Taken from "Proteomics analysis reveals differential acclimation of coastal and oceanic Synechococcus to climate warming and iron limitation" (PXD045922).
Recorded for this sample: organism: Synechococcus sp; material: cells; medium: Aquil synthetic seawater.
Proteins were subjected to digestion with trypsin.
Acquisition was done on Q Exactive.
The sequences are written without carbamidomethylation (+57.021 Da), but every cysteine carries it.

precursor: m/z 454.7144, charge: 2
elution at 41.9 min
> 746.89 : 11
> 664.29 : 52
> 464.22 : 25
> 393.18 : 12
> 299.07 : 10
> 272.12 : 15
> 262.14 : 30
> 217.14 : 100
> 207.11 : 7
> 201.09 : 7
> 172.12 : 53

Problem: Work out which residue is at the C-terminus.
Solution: Lysine [K].

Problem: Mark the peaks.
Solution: y2 (262.14), y3 (393.18), y4 (464.22), y6 (664.29), a2 (217.14), int. AE (201.09), int. AEA (272.12)

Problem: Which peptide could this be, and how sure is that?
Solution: MIAEAMDK
Match probability: 99%